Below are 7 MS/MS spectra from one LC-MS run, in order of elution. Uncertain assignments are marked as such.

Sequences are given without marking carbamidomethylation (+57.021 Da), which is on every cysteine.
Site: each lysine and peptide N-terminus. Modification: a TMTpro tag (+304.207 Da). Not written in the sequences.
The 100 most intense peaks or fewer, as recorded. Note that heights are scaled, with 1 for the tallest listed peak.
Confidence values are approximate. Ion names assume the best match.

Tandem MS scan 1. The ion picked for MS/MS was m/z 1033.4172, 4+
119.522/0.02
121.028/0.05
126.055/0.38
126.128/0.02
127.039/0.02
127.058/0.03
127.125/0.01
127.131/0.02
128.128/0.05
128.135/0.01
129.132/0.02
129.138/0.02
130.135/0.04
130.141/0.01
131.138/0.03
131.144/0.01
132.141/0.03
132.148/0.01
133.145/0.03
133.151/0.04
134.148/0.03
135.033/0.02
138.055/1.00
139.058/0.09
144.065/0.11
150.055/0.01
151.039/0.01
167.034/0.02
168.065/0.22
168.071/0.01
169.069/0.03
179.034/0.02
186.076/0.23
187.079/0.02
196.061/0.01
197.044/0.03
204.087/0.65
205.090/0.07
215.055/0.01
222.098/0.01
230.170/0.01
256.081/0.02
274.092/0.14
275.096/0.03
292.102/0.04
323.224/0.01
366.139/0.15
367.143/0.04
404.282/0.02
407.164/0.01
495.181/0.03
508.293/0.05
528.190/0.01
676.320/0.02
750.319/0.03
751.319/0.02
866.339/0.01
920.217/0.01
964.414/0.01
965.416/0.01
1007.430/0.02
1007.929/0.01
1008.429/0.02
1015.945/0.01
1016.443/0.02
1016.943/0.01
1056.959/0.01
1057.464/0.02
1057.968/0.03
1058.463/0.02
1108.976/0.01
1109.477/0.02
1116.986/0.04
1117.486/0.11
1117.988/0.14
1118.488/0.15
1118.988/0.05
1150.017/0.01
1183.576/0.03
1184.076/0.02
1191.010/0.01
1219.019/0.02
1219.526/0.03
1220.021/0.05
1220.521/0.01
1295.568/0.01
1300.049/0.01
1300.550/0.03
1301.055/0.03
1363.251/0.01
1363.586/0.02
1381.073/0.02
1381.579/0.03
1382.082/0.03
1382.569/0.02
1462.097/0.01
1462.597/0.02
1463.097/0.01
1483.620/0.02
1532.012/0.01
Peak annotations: -
Likeliest peptide: not identified
Precursor neutral mass: 4129.640 Da

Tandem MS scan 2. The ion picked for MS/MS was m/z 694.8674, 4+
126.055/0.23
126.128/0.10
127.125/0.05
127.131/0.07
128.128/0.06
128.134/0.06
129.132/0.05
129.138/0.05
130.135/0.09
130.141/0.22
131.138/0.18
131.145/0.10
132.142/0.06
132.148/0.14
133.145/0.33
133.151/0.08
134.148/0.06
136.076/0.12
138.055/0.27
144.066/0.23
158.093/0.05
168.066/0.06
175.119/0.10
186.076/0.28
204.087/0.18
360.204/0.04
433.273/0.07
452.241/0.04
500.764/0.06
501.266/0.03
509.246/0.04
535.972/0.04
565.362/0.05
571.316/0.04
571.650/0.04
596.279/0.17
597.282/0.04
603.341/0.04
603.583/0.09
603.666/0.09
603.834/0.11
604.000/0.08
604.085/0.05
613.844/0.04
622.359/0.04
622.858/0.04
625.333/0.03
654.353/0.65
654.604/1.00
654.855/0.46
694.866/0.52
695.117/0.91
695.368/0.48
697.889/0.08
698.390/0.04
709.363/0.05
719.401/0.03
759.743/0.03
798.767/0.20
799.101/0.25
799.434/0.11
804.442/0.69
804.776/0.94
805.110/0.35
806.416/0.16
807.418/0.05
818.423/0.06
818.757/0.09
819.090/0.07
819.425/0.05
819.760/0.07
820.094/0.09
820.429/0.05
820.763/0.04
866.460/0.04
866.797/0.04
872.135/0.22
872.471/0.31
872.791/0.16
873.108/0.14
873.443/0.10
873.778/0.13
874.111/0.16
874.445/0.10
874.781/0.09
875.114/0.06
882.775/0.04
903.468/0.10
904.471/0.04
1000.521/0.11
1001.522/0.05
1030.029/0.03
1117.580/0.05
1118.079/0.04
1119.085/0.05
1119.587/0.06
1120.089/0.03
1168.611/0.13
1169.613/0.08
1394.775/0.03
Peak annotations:
m/z 126.128: reporter ion
m/z 127.125: reporter ion
m/z 127.131: reporter ion
m/z 128.128: reporter ion
m/z 128.134: reporter ion
m/z 129.132: reporter ion
m/z 129.138: reporter ion
m/z 130.135: reporter ion
m/z 130.141: reporter ion
m/z 131.138: reporter ion
m/z 131.145: reporter ion
m/z 132.142: reporter ion
m/z 132.148: reporter ion
m/z 133.145: reporter ion
m/z 133.151: reporter ion
m/z 134.148: reporter ion
m/z 136.076: immonium Y
m/z 138.055: HexNAc fragment oxonium
m/z 144.066: HexNAc fragment oxonium
m/z 158.093: y1-17
m/z 168.066: HexNAc-2H2O oxonium
m/z 175.119: y1
m/z 186.076: HexNAc-H2O oxonium
m/z 204.087: HexNAc oxonium
m/z 360.204: b3^2+
m/z 452.241: y9^2+
m/z 500.764: y10^2+
m/z 501.266: y10^2+ M+1
m/z 509.246: y5
m/z 535.972: b12^3+
m/z 596.279: y6
m/z 597.282: y6 M+1
m/z 603.583: Y0^4+
m/z 603.834: Y0^4+ M+1
m/z 604.085: Y0^4+ M+2
m/z 613.844: b8-17^2+
m/z 622.359: b8^2+
m/z 622.858: b8^2+ M+1
m/z 654.353: y13-17^2+
m/z 654.855: y13-17^2+ M+1
m/z 694.866: precursor^4+
m/z 695.117: precursor^4+ M+1
m/z 695.368: precursor^4+ M+2
m/z 697.889: b10-17^2+
m/z 698.390: b10-17^2+ M+1
m/z 709.363: y7
m/z 719.401: b3
m/z 804.442: Y0^3+
m/z 804.776: Y0^3+ M+1
m/z 805.110: Y0^3+ M+2
m/z 806.416: y8
m/z 807.418: y8 M+1
m/z 872.135: Y1^3+
m/z 872.471: Y1^3+ M+1
m/z 903.468: y9
m/z 904.471: y9 M+1
m/z 1000.521: y10
m/z 1001.522: y10 M+1
m/z 1168.611: y12
m/z 1169.613: y12 M+1
m/z 1394.775: b10-17
Likeliest peptide: REEAPSLRPAPPPISGGGYR plus O-linked sugar of composition HexNAc1Hex1 (+365.132 Da), site not determined, probability 0.90
Precursor neutral mass: 2775.440 Da

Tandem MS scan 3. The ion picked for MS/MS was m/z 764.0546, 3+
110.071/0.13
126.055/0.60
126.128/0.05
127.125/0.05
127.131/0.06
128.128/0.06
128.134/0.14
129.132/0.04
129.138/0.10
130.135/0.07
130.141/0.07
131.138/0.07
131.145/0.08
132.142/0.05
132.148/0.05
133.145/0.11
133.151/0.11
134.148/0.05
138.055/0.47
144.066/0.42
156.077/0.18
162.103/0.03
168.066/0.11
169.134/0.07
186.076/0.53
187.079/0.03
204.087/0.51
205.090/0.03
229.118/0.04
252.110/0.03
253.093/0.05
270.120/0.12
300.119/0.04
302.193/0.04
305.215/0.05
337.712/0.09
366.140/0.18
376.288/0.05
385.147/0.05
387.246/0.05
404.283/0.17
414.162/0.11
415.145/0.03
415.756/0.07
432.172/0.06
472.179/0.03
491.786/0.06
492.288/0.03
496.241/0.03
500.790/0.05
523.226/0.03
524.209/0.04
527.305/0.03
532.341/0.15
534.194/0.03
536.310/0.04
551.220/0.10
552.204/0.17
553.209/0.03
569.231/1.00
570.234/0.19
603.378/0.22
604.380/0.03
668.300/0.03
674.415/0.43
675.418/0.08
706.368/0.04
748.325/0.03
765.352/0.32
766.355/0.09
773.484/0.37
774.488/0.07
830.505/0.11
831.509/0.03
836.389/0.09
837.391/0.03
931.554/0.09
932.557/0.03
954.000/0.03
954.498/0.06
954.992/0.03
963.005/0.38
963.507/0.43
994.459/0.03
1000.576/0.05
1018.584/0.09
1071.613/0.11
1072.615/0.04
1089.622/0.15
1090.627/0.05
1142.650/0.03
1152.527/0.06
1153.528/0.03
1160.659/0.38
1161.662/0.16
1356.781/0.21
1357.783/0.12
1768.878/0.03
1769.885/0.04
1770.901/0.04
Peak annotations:
m/z 110.071: immonium H
m/z 126.128: reporter ion
m/z 127.125: reporter ion
m/z 127.131: reporter ion
m/z 128.128: reporter ion
m/z 128.134: reporter ion
m/z 129.132: reporter ion
m/z 129.138: reporter ion
m/z 130.135: reporter ion
m/z 130.141: reporter ion
m/z 131.138: reporter ion
m/z 131.145: reporter ion
m/z 132.142: reporter ion
m/z 132.148: reporter ion
m/z 133.145: reporter ion
m/z 133.151: reporter ion
m/z 134.148: reporter ion
m/z 138.055: HexNAc fragment oxonium
m/z 144.066: HexNAc fragment oxonium
m/z 156.077: y1
m/z 168.066: HexNAc-2H2O oxonium
m/z 186.076: HexNAc-H2O oxonium
m/z 187.079: HexNAc-H2O oxonium M+1
m/z 204.087: HexNAc oxonium
m/z 205.090: HexNAc oxonium M+1
m/z 252.110: y2-18
m/z 253.093: y2-17
m/z 270.120: y2
m/z 300.119: internal PSD
m/z 305.215: cleaved tag
m/z 366.140: HexHexNAc oxonium
m/z 376.288: a1
m/z 385.147: y3
m/z 404.283: b1
m/z 414.162: internal PSDN
m/z 472.179: y4
m/z 496.241: internal PVPSD
m/z 532.341: b2
m/z 551.220: y5-18
m/z 552.204: y5-17
m/z 553.209: y5-17 M+1
m/z 569.231: y5
m/z 570.234: y5 M+1
m/z 603.378: b3
m/z 604.380: b3 M+1
m/z 668.300: y6
m/z 674.415: b4
m/z 675.418: b4 M+1
m/z 748.325: y7-17
m/z 773.484: b5
m/z 774.488: b5 M+1
m/z 830.505: b6
m/z 831.509: b6 M+1
m/z 836.389: y8
m/z 837.391: y8 M+1
m/z 931.554: b7
m/z 932.557: b7 M+1
m/z 963.005: Y0^2+
m/z 963.507: Y0^2+ M+1
m/z 994.459: y10
m/z 1000.576: b8-18
m/z 1018.584: b8
m/z 1071.613: b9-18
m/z 1072.615: b9-18 M+1
m/z 1089.622: b9
m/z 1090.627: b9 M+1
m/z 1142.650: b10-18
m/z 1152.527: y12
m/z 1153.528: y12 M+1
m/z 1160.659: b10
m/z 1161.662: b10 M+1
m/z 1356.781: b12
m/z 1357.783: b12 M+1
Likeliest peptide: VQAAVGTSAAPVPSDNH with O-linked sugar of composition HexNAc1Hex1 (+365.132 Da); the site is not settled, probability 0.90
Precursor neutral mass: 2289.142 Da

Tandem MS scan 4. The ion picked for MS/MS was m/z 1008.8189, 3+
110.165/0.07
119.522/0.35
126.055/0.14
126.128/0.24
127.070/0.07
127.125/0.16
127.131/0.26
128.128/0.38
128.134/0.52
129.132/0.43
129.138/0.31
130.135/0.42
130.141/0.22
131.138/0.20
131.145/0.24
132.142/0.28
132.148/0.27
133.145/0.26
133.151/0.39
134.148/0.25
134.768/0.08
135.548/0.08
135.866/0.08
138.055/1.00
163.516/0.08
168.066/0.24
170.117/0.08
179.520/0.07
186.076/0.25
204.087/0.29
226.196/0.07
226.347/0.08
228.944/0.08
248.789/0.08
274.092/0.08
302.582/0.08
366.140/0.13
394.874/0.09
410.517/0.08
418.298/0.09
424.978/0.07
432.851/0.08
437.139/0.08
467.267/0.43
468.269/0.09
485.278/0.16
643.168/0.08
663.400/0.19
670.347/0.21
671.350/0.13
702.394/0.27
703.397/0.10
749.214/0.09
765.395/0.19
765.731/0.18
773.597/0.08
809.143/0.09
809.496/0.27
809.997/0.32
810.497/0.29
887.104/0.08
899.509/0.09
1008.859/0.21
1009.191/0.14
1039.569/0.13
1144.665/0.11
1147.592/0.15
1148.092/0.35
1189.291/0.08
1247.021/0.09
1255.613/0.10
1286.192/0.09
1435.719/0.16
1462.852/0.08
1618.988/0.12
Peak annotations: -
Likeliest peptide: no peptide assigned
Precursor neutral mass: 3023.435 Da

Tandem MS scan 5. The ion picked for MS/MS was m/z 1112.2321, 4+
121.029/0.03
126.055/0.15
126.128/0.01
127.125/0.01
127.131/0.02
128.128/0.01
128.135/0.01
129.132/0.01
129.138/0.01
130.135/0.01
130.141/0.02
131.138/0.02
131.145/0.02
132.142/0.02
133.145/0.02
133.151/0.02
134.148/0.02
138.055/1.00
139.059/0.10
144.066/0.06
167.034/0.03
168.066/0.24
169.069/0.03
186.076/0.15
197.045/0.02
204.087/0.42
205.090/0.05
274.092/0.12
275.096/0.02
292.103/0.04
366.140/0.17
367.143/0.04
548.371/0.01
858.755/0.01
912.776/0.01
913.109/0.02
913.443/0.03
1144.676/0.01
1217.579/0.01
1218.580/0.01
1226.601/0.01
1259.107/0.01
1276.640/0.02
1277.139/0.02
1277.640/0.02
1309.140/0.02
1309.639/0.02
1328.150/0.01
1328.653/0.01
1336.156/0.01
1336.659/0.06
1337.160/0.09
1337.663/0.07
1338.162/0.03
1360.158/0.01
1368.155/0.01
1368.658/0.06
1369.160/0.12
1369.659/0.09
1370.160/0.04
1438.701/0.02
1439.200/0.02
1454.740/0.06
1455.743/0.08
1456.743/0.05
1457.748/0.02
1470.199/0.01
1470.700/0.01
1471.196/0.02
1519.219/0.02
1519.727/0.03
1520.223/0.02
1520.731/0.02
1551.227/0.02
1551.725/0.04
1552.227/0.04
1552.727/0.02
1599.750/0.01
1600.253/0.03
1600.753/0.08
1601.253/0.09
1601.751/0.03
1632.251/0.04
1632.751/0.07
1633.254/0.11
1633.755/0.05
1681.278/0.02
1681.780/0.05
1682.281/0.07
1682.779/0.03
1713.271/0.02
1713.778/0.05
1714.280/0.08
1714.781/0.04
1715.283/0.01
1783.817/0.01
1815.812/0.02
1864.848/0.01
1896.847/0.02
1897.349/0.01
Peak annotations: -
Likeliest peptide: not identified
Precursor neutral mass: 4444.899 Da

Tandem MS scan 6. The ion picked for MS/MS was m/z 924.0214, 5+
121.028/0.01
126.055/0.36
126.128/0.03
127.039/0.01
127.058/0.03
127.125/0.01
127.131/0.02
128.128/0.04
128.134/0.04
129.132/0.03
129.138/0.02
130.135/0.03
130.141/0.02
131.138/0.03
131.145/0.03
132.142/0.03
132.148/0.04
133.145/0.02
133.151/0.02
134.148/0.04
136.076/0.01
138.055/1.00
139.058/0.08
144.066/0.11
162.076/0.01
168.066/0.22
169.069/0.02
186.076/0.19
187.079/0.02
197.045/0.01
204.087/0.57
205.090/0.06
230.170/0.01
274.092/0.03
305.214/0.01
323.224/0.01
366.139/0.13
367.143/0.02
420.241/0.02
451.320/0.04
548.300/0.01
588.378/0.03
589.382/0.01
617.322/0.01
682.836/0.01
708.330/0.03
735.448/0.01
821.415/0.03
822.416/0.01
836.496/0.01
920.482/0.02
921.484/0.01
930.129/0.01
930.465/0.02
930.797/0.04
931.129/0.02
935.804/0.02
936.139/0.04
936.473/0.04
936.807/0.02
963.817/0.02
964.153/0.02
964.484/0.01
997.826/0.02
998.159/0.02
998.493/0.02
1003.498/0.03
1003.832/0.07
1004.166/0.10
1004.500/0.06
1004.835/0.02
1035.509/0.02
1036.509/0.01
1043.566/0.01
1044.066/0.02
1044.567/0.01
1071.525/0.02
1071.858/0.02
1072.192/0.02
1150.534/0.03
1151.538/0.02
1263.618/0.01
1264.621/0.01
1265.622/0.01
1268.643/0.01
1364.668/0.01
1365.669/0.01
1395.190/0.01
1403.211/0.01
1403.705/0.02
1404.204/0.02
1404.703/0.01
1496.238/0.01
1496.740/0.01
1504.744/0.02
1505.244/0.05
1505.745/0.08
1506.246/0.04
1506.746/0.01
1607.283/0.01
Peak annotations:
m/z 126.128: reporter ion
m/z 127.125: reporter ion
m/z 127.131: reporter ion
m/z 128.128: reporter ion
m/z 128.134: reporter ion
m/z 129.132: reporter ion
m/z 129.138: reporter ion
m/z 130.135: reporter ion
m/z 130.141: reporter ion
m/z 131.138: reporter ion
m/z 131.145: reporter ion
m/z 132.142: reporter ion
m/z 132.148: reporter ion
m/z 133.145: reporter ion
m/z 133.151: reporter ion
m/z 134.148: reporter ion
m/z 138.055: HexNAc fragment oxonium
m/z 139.058: HexNAc fragment oxonium M+1
m/z 144.066: HexNAc fragment oxonium
m/z 168.066: HexNAc-2H2O oxonium
m/z 169.069: HexNAc-2H2O oxonium M+1
m/z 186.076: HexNAc-H2O oxonium
m/z 187.079: HexNAc-H2O oxonium M+1
m/z 204.087: HexNAc oxonium
m/z 205.090: HexNAc oxonium M+1
m/z 305.214: cleaved tag
m/z 366.139: HexHexNAc oxonium
m/z 367.143: HexHexNAc oxonium M+1
m/z 420.241: b1
m/z 451.320: y1
m/z 588.378: y2
m/z 589.382: y2 M+1
m/z 708.330: b3
m/z 735.448: y3
m/z 821.415: b4
m/z 822.416: b4 M+1
m/z 836.496: y4
m/z 920.482: b5
m/z 921.484: b5 M+1
m/z 935.804: Y0^3+
m/z 936.139: Y0^3+ M+1
m/z 936.473: Y0^3+ M+2
m/z 936.807: Y0^3+ M+3
m/z 1003.498: Y1^3+
m/z 1003.832: Y1^3+ M+1
m/z 1004.166: Y1^3+ M+2
m/z 1004.500: Y1^3+ M+3
m/z 1035.509: b6
m/z 1036.509: b6 M+1
m/z 1150.534: b7
m/z 1151.538: b7 M+1
m/z 1263.618: b8
m/z 1264.621: b8 M+1
m/z 1265.622: b8 M+2
m/z 1364.668: b9
m/z 1365.669: b9 M+1
m/z 1403.211: Y0^2+
m/z 1403.705: Y0^2+ M+1
m/z 1404.204: Y0^2+ M+2
m/z 1404.703: Y0^2+ M+3
m/z 1504.744: Y1^2+
m/z 1505.244: Y1^2+ M+1
m/z 1505.745: Y1^2+ M+2
m/z 1506.246: Y1^2+ M+3
Likeliest peptide: DQCIVDDITYNVNDTFHK with an N-glycan of about 1810 Da, composition not settled, taking the precursor as the M+1 isotope peak, probability 0.90
Precursor neutral mass: 4615.071 Da

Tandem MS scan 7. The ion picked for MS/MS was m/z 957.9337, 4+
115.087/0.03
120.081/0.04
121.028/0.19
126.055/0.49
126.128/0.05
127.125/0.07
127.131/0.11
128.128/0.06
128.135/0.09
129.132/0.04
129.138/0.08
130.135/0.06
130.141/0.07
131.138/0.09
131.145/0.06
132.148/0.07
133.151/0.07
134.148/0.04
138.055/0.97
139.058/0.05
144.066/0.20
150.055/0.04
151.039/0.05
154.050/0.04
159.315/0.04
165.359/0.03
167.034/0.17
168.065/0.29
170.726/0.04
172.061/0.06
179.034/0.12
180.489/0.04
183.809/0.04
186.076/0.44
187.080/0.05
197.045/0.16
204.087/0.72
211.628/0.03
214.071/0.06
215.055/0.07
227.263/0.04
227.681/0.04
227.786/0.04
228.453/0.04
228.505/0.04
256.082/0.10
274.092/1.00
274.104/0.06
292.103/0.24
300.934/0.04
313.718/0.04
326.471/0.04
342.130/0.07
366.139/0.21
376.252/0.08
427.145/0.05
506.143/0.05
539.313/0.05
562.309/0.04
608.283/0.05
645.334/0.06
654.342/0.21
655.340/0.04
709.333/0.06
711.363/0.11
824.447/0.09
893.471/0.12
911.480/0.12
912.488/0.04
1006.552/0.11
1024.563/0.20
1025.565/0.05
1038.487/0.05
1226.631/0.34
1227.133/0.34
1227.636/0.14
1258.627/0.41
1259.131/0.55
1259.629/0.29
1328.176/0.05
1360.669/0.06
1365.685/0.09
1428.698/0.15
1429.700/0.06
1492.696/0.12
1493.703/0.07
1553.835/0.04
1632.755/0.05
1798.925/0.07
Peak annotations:
m/z 126.128: reporter ion
m/z 127.125: reporter ion
m/z 127.131: reporter ion
m/z 128.128: reporter ion
m/z 128.135: reporter ion
m/z 129.132: reporter ion
m/z 129.138: reporter ion
m/z 130.135: reporter ion
m/z 130.141: reporter ion
m/z 131.138: reporter ion
m/z 131.145: reporter ion
m/z 132.148: reporter ion
m/z 133.151: reporter ion
m/z 134.148: reporter ion
m/z 138.055: HexNAc fragment oxonium
m/z 139.058: HexNAc fragment oxonium M+1
m/z 144.066: HexNAc fragment oxonium
m/z 168.065: HexNAc-2H2O oxonium
m/z 186.076: HexNAc-H2O oxonium
m/z 187.080: HexNAc-H2O oxonium M+1
m/z 204.087: HexNAc oxonium
m/z 274.092: NeuAc-H2O oxonium
m/z 292.103: NeuAc oxonium
m/z 342.130: internal PED
m/z 366.139: HexHexNAc oxonium
m/z 376.252: b1
m/z 539.313: b2
m/z 608.283: y5
m/z 645.334: y6-64
m/z 654.342: b3
m/z 655.340: b3 M+1
m/z 709.333: y6
m/z 711.363: b4
m/z 824.447: b5
m/z 893.471: b6-18
m/z 911.480: b6
m/z 912.488: b6 M+1
m/z 1006.552: b7-18
m/z 1024.563: b7
m/z 1025.565: b7 M+1
m/z 1038.487: y9
m/z 1258.627: Y0^2+
m/z 1259.131: Y0^2+ M+1
m/z 1259.629: Y0^2+ M+2
m/z 1365.685: b10
m/z 1428.698: y13-64
m/z 1429.700: y13-64 M+1
m/z 1492.696: y13
m/z 1493.703: y13 M+1
m/z 1798.925: y17-64
Likeliest peptide: AYDGLSLPEDIETVTASQM[Oxidation]R with O-linked sugar of composition HexNAc2Hex2NeuAc2 (+1312.455 Da); the site is not settled, probability 0.90
Precursor neutral mass: 3827.706 Da

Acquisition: Sample organism: Homo sapiens. Recorded for this sample: material: aortic valve leaflet; extract: guanidine HCl extract, glycopeptide enriched (HILIC-Z); multiplexed groups: control valve, noncalcified and calcified regions of diseased valve, pooled reference. Enzyme: trypsin. Setup: Orbitrap Ascend, HCD.